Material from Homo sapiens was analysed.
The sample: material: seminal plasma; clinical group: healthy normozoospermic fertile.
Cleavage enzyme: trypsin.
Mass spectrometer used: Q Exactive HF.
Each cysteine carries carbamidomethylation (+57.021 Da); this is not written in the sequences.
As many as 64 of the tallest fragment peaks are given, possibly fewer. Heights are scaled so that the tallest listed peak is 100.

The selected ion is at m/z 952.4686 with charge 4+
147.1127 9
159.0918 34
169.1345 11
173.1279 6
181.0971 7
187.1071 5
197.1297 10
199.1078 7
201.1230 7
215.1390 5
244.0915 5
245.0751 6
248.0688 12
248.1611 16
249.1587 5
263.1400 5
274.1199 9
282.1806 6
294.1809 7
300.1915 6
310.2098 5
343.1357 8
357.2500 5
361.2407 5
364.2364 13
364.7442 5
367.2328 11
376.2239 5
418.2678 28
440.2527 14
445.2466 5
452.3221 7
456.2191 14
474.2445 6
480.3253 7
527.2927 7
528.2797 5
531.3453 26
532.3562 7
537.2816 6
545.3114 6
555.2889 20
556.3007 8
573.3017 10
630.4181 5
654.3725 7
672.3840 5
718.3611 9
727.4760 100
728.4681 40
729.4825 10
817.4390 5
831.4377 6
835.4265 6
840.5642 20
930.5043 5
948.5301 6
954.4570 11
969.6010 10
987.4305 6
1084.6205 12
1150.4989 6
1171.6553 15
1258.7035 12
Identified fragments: 147.1127 is y1 +K | 248.1611 is y2 +T | 361.2407 is y3 +L | 418.2678 is y4 +G | 531.3453 is y5 +L | 630.4181 is y6 +V | 727.4760 is y7 +P | 364.2364 is y7++ | 840.5642 is y8 +L | 969.6010 is y9 +E | 1084.6205 is y10 +D | 1171.6553 is y11 +S | 1258.7035 is y12 +S | 187.1071 is b2 +VS | 573.3017 is b5 +WSL | 672.3840 is b6 +V | 835.4265 is b7 +Y | 948.5301 is b8 +L | 201.1230 is y4-NH3++ | 555.2889 is b5-H2O | 654.3725 is b6-H2O | 817.4390 is b7-H2O | 930.5043 is b8-H2O | 545.3114 is a5 | 169.1345 is internal PV-CO | 181.0971 is internal PT-H2O | 197.1297 is internal PV | 199.1078 is internal PT | 215.1390 is internal TI | 245.0751 is internal DE | 248.0688 is internal SC | 263.1400 is internal VY | 274.1199 is internal SW | 282.1806 is internal SLV-H2O | 300.1915 is internal SLV | 310.2098 is internal LPV | 367.2328 is internal PVLG | 376.2239 is internal LVY | 440.2527 is internal PTIQ | 159.0918 is imm. W
Candidate: VSWSLVYLPTIQSCWNYGFSCSSDELPVLGLTK, probability 99%
Formula: C174H260N40O52S2; Intensity explained: 72%; From protein: Galectin-3-binding protein (LGALS3BP, Q08380); Location: 476-508; Observed mass: 3805.845 Da; Stretches of unproven order: V1-S2, W3-L5, P9-C21